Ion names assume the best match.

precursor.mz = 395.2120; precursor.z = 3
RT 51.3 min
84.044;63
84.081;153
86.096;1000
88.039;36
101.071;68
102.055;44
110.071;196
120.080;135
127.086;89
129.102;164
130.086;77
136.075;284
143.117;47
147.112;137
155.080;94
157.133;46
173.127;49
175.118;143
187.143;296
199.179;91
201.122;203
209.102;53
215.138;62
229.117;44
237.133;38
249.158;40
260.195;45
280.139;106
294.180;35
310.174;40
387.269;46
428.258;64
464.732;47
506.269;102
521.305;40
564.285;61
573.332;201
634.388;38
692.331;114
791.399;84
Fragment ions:
86.10 → imm(L/I)
110.07 → imm(H)
175.12 → y1+
120.08 → imm(F)
692.33 → y6+
280.14 → internal AAH
506.27 → y4+
791.40 → y7+
464.73 → y8++
157.13 → a2+
88.04 → imm(D)
ID: IAAHVADFSPR - 99%
Modified residues: none; Theoretical neutral mass: 1182.6146 Da; Bond coverage: 5 of 10; Protein match: DnaJ heat shock protein family (Hsp40) member C13 (DNAJC13, A0A671XL00); Protein positions: 1221-1231; Organism: Sparus aurata; Precursor neutral mass: 1182.614 Da; Stretches of unproven order: I1-A3, A6-D7, F8-P10

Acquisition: The sample was obtained from Sparus aurata. Conditions of this sample: material: skin mucus; treatment: hypoxia. Digestion of the proteins employed trypsin. Instrument = Q Exactive.